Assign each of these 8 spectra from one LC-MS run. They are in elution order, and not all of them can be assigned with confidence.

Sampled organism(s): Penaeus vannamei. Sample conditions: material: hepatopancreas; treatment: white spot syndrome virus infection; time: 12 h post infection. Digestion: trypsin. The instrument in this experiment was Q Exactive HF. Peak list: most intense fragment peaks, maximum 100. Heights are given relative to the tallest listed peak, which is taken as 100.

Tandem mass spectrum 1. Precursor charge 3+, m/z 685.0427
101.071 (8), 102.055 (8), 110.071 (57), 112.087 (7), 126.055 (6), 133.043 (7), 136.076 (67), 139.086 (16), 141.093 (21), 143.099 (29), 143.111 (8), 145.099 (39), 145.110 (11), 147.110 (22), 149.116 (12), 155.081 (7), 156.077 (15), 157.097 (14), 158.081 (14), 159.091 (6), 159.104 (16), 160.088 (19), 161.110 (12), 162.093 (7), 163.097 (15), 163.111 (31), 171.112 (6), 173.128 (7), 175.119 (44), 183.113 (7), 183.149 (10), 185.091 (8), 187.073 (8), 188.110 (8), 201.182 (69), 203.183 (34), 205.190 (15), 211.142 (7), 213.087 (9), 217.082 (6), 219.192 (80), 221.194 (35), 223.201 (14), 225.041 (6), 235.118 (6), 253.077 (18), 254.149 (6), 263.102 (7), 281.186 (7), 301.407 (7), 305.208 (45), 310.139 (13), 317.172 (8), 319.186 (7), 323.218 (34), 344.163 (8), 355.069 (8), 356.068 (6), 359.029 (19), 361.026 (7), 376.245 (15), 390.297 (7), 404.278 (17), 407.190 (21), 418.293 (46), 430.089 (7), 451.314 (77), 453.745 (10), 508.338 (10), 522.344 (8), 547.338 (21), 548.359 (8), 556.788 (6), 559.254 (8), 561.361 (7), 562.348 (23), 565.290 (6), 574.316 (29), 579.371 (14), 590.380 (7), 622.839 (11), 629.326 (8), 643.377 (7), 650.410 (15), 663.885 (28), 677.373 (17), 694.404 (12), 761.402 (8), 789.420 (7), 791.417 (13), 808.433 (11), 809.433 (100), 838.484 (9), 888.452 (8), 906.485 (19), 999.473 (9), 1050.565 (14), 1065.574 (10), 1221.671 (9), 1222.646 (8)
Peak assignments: y1 = 451.314 | y2 = 579.371 | y3 = 650.410 | y5 = 838.484 | y7 = 1050.565 | y8++ = 574.316 | y9++ = 622.839 | b1 = 418.293 | b2 = 547.338 | b3 = 694.404 | b4 = 809.433 | b5 = 906.485 | y2-H2O = 561.361 | y2-NH3 = 562.348 | b4-H2O = 791.417 | a1 = 390.297 | int DPP = 310.139 | int DPPP = 407.190 | imm Q = 101.071 | imm E = 102.055
Top hit: [iTRAQ8plex]-IEFDPPPDSTAQK[iTRAQ8plex]
Posterior probability: 99%

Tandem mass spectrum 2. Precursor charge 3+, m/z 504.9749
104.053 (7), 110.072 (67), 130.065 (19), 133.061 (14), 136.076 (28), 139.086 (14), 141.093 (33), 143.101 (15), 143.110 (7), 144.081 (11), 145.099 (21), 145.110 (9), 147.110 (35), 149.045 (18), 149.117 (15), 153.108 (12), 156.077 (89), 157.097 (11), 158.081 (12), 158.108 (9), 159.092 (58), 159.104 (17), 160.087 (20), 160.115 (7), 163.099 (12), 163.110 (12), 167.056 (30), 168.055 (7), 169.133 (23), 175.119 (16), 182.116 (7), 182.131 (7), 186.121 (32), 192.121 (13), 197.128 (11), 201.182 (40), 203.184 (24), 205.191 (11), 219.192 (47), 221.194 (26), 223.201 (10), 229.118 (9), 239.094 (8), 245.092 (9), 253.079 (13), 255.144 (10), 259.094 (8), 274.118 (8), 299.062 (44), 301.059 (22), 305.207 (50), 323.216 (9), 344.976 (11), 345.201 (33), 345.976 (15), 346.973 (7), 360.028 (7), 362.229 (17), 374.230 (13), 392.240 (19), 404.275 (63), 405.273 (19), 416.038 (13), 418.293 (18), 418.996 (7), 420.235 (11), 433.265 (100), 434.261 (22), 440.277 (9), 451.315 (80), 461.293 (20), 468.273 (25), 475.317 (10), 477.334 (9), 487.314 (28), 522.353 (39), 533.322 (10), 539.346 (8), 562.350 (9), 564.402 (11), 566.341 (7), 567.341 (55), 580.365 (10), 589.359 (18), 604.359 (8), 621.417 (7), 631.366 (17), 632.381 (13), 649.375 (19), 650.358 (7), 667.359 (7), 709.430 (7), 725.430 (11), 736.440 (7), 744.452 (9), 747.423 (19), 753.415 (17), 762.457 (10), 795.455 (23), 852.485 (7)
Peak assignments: y1 = 451.315 | y2 = 522.353 | y3 = 621.417 | b1 = 468.273 | b2 = 567.341 | b4 = 795.455 | a1 = 440.277 | a2 = 539.346 | imm Y = 136.076
Top hit: [iTRAQ8plex]-YVLDPVAK[iTRAQ8plex]
Posterior probability: 75%
Lower-ranked matches: another sequence or form, probability 25%

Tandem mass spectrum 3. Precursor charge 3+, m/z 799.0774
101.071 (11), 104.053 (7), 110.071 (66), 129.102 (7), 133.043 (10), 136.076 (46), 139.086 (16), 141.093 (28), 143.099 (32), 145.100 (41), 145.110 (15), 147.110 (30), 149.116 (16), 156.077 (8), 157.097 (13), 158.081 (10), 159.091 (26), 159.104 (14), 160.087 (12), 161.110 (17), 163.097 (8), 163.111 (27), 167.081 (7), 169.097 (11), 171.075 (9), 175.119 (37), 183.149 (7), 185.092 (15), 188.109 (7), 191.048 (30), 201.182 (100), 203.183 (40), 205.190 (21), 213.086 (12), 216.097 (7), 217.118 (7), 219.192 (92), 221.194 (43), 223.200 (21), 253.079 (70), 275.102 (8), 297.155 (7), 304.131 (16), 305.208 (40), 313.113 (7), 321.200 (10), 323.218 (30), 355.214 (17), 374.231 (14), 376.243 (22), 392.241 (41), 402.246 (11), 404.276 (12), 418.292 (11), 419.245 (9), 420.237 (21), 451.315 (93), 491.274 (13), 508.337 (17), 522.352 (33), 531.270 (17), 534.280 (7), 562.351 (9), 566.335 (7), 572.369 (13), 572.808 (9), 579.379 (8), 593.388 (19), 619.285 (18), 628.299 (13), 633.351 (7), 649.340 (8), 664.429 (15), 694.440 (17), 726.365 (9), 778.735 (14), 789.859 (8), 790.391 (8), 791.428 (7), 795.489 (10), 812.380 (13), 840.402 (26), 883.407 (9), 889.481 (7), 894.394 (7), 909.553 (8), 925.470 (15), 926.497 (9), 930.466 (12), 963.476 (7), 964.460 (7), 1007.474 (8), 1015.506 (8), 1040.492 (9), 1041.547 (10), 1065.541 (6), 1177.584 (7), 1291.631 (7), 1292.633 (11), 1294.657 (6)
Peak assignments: y1 = 451.315 | y2 = 522.352 | y3 = 593.388 | y4 = 694.440 | y5 = 795.489 | y7 = 1041.547 | b1 = 392.241 | b4 = 812.380 | b5 = 925.470 | b6 = 1040.492 | imm M = 104.053 | imm C(cam) = 133.043 | imm Y = 136.076 | whole tag = 305.208
Top hit: [iTRAQ8plex]-SPC[Carbamidomethyl]YIDNTVDMTTAAK[iTRAQ8plex]
Posterior probability: 99%

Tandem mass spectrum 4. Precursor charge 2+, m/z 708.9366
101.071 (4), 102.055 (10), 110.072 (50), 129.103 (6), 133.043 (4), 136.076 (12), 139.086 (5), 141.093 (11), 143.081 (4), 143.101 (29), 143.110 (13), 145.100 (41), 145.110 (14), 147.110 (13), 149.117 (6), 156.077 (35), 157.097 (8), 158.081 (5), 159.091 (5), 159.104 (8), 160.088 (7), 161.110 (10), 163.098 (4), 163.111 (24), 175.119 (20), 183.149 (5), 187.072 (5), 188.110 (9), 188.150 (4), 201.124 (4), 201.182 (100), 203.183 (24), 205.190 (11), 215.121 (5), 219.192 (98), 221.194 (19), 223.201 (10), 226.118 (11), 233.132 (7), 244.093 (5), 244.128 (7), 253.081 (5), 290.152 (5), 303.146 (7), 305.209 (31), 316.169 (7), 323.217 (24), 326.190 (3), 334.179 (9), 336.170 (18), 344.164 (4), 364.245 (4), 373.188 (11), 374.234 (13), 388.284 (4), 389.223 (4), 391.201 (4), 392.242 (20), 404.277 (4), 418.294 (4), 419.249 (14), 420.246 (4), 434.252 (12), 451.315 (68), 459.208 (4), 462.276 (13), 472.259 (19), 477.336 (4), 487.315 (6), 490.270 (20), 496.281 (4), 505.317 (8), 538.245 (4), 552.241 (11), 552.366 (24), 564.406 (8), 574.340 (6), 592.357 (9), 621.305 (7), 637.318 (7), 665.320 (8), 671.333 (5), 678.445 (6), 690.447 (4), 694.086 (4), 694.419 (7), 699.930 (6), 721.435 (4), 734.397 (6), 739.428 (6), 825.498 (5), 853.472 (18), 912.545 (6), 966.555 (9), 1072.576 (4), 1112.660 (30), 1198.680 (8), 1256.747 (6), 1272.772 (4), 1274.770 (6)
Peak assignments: y1 = 451.315 | y2 = 564.406 | y3 = 678.445 | y4 = 825.498 | y5 = 912.545 | b1 = 392.242 | b3 = 592.357 | b4 = 739.428 | b5 = 853.472 | b6 = 966.555 | b2-H2O = 487.315 | b3-H2O = 574.340 | a1 = 364.245 | a2 = 477.336 | precursor-H2O++ = 699.930
Top hit: [iTRAQ8plex]-SLSFNLK[iTRAQ8plex]
Posterior probability: 80%
Lower-ranked matches: [iTRAQ8plex]-SLSFNIK[iTRAQ8plex], probability 5%; another sequence or form, probability 15%

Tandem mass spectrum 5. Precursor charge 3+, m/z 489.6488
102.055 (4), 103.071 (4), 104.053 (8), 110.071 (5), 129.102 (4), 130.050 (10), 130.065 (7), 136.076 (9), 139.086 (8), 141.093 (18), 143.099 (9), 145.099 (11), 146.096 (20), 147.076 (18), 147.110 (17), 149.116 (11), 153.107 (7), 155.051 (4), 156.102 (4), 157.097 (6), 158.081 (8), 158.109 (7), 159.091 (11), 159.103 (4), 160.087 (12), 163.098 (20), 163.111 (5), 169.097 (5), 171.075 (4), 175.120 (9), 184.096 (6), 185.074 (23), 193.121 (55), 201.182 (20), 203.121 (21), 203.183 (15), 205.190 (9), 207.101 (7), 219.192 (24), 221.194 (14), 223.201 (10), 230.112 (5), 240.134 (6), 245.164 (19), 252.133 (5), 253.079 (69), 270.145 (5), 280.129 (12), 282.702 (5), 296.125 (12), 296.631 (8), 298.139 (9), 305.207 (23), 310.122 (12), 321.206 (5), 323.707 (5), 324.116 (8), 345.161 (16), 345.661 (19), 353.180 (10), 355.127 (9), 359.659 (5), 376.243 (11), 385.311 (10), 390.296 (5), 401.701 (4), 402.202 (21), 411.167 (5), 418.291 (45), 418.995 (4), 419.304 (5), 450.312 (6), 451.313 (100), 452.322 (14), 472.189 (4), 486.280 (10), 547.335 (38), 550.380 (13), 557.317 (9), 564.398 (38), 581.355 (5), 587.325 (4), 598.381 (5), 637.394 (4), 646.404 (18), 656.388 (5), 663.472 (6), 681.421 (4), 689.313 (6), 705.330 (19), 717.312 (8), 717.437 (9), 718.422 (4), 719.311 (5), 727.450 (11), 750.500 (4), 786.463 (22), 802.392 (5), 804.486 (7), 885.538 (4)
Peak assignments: y1 = 451.313 | y2 = 564.398 | y2++ = 282.702 | y3 = 663.472 | y4 = 750.500 | b1 = 418.291 | b2 = 547.335 | b3 = 646.404 | b4 = 717.437 | b5 = 804.486 | b5-H2O = 786.463 | b6-H2O = 885.538 | a1 = 390.296 | imm E = 102.055
Top hit: [iTRAQ8plex]-IEVASVLK[iTRAQ8plex]
Posterior probability: 95%

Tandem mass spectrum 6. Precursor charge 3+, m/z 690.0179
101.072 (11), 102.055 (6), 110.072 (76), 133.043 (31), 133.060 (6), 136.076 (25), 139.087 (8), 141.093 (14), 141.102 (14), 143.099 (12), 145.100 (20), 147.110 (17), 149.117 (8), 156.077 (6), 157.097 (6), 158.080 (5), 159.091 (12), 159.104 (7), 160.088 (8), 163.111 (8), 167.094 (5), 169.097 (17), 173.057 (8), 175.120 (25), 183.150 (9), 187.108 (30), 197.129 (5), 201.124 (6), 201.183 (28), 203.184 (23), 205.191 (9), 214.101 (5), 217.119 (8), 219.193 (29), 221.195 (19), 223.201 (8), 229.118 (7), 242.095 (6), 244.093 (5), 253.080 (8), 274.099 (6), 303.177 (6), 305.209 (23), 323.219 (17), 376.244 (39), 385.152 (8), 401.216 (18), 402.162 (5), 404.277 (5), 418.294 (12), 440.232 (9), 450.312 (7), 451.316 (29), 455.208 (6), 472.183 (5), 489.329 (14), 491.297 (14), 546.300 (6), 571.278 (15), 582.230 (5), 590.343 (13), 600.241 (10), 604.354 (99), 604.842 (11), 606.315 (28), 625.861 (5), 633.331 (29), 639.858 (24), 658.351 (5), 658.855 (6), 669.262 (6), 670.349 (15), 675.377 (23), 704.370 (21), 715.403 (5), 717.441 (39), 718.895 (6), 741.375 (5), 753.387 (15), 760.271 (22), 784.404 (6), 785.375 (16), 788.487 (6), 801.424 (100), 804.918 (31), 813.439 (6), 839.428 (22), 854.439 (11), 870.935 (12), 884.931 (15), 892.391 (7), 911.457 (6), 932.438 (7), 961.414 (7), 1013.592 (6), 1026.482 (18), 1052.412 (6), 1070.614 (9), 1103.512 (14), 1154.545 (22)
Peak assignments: y1 = 175.120 | y5 = 546.300 | y6 = 633.331 | y7 = 704.370 | y8 = 801.424 | y8++ = 401.216 | b1 = 491.297 | b2 = 606.315 | b3 = 753.387 | b4 = 854.439 | b5 = 911.457 | b6 = 1026.482 | b7 = 1154.545 | y8-NH3 = 784.404 | int TGDQ = 402.162 | imm Q = 101.072 | imm W = 159.091
Top hit: [iTRAQ8plex]-WDFTGDQIPASSGNIR
Posterior probability: 99%

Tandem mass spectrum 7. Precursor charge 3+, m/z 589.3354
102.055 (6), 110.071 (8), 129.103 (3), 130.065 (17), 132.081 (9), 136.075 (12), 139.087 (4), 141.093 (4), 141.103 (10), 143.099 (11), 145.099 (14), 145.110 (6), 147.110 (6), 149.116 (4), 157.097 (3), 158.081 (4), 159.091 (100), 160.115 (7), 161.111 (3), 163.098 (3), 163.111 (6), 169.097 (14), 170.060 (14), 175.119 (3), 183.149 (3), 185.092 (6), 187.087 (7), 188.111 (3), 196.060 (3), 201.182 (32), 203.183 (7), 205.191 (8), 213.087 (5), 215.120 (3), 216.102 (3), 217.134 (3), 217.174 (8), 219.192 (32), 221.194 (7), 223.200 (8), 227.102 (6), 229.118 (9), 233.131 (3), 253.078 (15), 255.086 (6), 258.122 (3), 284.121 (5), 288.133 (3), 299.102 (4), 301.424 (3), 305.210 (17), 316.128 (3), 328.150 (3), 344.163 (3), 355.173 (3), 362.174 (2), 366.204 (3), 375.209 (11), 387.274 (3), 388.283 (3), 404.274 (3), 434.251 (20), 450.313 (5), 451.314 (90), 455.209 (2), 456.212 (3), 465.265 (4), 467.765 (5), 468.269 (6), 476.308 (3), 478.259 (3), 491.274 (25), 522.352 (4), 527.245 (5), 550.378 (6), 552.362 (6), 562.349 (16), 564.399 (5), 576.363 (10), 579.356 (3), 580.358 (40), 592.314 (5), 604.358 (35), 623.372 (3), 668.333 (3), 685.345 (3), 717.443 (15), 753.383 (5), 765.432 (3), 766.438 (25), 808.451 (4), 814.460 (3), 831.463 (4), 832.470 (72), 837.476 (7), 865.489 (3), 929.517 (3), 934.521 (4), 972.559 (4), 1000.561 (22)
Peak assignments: y1 = 451.314 | y2 = 580.358 | y3 = 766.438 | y4 = 837.476 | b1 = 404.274 | b5 = 929.517 | b5++ = 465.265 | b6 = 1000.561 | y2-H2O = 562.349 | y3-NH3++ = 375.209 | a6 = 972.559 | imm E = 102.055 | imm H = 110.071 | imm Y = 136.075 | imm W = 159.091 | whole tag = 305.210
Top hit: [iTRAQ8plex]-VYPQHAWEK[iTRAQ8plex]
Posterior probability: 30%
Lower-ranked matches: another sequence or form, probability 70%

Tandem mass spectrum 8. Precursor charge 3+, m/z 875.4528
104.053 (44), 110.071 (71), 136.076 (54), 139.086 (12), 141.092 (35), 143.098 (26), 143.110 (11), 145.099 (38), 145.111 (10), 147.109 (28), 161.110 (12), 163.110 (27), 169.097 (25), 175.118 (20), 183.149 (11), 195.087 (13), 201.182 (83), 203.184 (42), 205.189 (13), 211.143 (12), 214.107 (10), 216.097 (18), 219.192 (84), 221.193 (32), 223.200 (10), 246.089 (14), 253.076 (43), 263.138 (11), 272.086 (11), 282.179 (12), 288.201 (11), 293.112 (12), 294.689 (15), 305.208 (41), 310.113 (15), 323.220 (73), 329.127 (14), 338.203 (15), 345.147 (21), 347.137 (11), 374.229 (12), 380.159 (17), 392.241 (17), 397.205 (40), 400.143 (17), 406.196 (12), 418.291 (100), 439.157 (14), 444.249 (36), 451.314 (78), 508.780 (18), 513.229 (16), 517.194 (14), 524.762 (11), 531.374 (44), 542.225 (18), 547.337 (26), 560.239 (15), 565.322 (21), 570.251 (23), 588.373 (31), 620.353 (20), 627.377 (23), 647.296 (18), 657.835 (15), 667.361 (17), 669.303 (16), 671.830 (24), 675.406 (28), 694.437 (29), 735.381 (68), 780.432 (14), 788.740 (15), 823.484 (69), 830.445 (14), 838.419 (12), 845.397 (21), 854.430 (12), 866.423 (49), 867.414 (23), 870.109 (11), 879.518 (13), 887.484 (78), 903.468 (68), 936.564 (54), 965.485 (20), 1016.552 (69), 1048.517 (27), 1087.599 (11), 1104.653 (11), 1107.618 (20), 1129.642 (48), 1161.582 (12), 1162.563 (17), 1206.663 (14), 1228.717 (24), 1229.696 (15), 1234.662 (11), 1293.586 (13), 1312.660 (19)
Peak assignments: -
Top hit: no reliable match
Seems to contain ions of: [iTRAQ8plex]-LEGPSDLIVYFSLPDSHK[iTRAQ8plex] (3+, m/z 875.82): b2 = 547.337 | y2 = 588.373 | y3 = 675.406 | y5 = 887.484 | b6 = 903.468 | b7 = 1016.552 | y7 = 1087.599 | b8 = 1129.642 | b9 = 1228.717